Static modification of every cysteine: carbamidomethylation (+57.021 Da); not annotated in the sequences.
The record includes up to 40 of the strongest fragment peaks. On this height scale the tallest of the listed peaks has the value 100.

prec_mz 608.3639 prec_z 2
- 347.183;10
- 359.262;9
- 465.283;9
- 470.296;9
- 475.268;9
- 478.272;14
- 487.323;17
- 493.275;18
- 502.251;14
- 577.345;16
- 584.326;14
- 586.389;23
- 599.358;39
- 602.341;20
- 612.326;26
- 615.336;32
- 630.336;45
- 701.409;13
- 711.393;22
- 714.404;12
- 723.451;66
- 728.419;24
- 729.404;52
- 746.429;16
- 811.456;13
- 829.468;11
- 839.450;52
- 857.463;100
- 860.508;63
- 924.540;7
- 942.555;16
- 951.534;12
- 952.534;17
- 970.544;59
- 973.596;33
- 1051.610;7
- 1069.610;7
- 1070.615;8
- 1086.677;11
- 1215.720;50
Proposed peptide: ELLHHVQLVK, almost certain
Chemical formula: C56H94N16O14
Precursor error: -0.2 ppm
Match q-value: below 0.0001
Measured neutral mass: 1214.713 Da
Residues whose order the peaks leave open: none
Fragment matches:
- 347.183;10 "unknown"
- 359.262;9 "y3"
- 465.283;9 "a4"
- 470.296;9 "y4-NH3"
- 475.268;9 "b4-H2O"
- 478.272;14 "int(HVQL)"
- 487.323;17 "y4"
- 493.275;18 "b4"
- 502.251;14 "int(HHVQ)"
- 577.345;16 "unknown"
- 584.326;14 "unknown"
- 586.389;23 "y5"
- 599.358;39 "precursor-H2O++"
- 602.341;20 "a5"
- 612.326;26 "b5-H2O"
- 615.336;32 "unknown"
- 630.336;45 "b5"
- 701.409;13 "a6"
- 711.393;22 "b6-H2O"
- 714.404;12 "unknown"
- 723.451;66 "y6"
- 728.419;24 "unknown"
- 729.404;52 "b6"
- 746.429;16 "unknown"
- 811.456;13 "unknown"
- 829.468;11 "a7"
- 839.450;52 "b7-H2O"
- 857.463;100 "b7"
- 860.508;63 "y7"
- 924.540;7 "unknown"
- 942.555;16 "a8"
- 951.534;12 "unknown"
- 952.534;17 "b8-H2O"
- 970.544;59 "b8"
- 973.596;33 "y8"
- 1051.610;7 "b9-H2O"
- 1069.610;7 "b9"
- 1070.615;8 "b9 isotope"
- 1086.677;11 "y9"
- 1215.720;50 "precursor"

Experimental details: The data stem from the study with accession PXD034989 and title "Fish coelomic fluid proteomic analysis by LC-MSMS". The digestion used trypsin. Recorded on timsTOF Pro.